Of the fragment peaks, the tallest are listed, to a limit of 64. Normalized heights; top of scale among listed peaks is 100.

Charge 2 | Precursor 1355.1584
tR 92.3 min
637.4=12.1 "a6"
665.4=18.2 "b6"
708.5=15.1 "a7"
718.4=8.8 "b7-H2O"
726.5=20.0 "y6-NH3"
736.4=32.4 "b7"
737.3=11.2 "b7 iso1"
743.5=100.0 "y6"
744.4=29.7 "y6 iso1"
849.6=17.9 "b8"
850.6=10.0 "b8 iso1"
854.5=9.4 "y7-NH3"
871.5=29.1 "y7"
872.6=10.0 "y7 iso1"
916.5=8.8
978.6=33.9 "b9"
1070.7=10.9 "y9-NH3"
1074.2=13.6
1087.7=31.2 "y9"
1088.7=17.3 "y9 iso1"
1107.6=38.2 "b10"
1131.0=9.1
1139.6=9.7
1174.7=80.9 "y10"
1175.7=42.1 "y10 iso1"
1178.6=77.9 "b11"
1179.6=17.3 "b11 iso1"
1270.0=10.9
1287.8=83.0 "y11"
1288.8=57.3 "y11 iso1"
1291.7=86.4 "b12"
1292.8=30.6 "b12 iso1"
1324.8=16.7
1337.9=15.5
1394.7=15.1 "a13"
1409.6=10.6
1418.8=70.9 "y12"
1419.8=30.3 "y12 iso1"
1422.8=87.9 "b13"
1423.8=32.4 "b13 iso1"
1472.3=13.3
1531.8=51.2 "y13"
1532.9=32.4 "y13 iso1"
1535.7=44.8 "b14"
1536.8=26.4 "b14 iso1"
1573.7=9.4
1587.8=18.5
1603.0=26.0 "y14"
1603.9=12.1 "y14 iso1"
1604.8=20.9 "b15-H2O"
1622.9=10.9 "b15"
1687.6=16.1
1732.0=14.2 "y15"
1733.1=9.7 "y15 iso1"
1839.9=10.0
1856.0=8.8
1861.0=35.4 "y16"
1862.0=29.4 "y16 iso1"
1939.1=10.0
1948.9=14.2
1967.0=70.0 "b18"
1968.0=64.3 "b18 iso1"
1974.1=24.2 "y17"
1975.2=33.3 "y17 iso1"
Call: (-17.03)-QLGMDHALEEALMLSSEQPPLNFR
Posterior probability: 0.99
Mods: cyclisation to pyroglutamate on the N-terminus | Formula: C118H185N31O38S2 | Calculated monoisotopic mass: 2708.2938 Da | Cleavages seen: 12 of 23 | Protein: Uncharacterized protein (Tb10.389.1710, Q389D7) | Protein positions: 102-125 | Species: Trypanosoma brucei

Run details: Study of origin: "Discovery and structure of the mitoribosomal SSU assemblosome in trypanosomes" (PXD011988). The material is from Trypanosoma brucei brucei TREU927. Sample details: strain: TREU927; material: affinity-purified mitoribosomal small subunit assembly intermediate. Protease used: trypsin. The instrument was LTQ Orbitrap Elite. Expect fragment mass errors of up to 0.5 m/z.